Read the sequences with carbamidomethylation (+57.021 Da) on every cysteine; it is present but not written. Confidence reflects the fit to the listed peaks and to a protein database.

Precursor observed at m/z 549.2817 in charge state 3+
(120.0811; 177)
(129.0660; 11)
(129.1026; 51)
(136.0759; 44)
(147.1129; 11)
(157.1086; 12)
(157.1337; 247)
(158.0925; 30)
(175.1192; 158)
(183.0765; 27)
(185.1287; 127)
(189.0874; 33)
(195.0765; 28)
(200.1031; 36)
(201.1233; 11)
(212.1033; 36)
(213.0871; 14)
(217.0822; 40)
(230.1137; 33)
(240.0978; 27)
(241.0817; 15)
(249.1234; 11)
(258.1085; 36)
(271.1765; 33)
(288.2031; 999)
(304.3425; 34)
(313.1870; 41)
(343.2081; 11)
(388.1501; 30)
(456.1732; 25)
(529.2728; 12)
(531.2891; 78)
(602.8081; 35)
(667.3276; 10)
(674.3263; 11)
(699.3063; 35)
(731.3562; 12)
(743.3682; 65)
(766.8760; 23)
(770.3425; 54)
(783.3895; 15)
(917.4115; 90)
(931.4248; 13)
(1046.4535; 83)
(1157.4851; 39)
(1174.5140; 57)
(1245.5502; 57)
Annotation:
175.1192 y1+
288.2031 y2+
531.2891 y4+
743.3682 y6+
529.2728 y9++
602.8081 y10++
667.3276 y11++
731.3562 y12++
766.8760 y13++
185.1287 b2+
313.1870 b3+
157.1086 y1-H2O+
158.0925 y1-NH3+
271.1765 y2-NH3+
157.1337 a2+
200.1031 AQ internal
213.0871 PD internal
230.1137 QE-CO internal
240.0978 QE-H2O internal
258.1085 QE internal
456.1732 PDQD internal
120.0811 imm F
ID: LAQEFASRPDQDIR
Confidence: 99%
Modifications: none | Molecular formula: C70H112N22O24 | Theoretical neutral mass: 1644.8220 Da | Bonds covered: 9 of 13 | Neutral mass: 1644.823 Da

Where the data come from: Protease: trypsin. Mass spectrometer used: Q Exactive.